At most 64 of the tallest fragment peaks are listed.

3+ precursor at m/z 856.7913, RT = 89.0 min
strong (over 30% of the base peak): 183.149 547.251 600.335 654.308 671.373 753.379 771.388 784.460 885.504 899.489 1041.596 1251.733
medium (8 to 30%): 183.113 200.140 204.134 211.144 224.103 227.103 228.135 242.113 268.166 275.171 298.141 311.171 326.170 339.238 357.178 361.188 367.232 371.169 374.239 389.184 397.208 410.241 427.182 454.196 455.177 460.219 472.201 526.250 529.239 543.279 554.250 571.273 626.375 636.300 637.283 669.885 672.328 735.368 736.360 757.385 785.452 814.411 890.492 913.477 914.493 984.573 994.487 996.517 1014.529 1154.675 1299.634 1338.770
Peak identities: 183.149 = int PI-CO, 200.140 = a2, 204.134 = y2, 211.144 = int PI, 224.103 = int PGS-H2O, 227.103 = int PE, 228.135 = b2, 242.113 = int PGS, 268.166 = int PIG, 275.171 = y3, 298.141 = int APE, 326.170 = int PEV, 357.178 = b3, 367.232 = int PIGV, 374.239 = y4, 389.184 = int PGSF, 397.208 = int APEV, 454.196 = b4-H2O, 455.177 = b4-NH3, 460.219 = int PGSFA, 472.201 = b4, 543.279 = a5, 547.251 = int PGSFAS, 554.250 = b5-NH3, 571.273 = b5, 600.335 = y6, 626.375 = y13++, 654.308 = b6-H2O, 669.885 = y14++, 671.373 = y7, 753.379 = b7-H2O, 771.388 = b7, 784.460 = y8, 885.504 = y9, 890.492 = y19-H2O++, 899.489 = y19++, 984.573 = y10, 994.487 = b10-H2O, 1041.596 = y11, 1154.675 = y12, 1251.733 = y13, 1299.634 = b13-H2O, 1338.770 = y14
Proposed peptide: QVEDVTVPGSFASPIGVTIAPEVAGK
Match confidence: confident, 99%
Mods: none
Formula: C115H186N28O38
Mass error: +1.5 ppm
Matched intensity: 79%
Bond coverage: 17 of 25
Order taken from the database: Q1-V2, T6-V7, P8-A12, P21-E22, G25-K26

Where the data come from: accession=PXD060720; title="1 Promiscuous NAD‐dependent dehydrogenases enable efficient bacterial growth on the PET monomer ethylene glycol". The sample was prepared from Paracoccus denitrificans SD1. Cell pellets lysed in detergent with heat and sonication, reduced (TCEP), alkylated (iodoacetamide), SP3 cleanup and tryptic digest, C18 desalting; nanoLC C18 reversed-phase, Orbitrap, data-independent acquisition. Sample details: material: cells. Proteolysis: trypsin. Mass spectrometer Orbitrap Exploris 480, fragmentation HCD.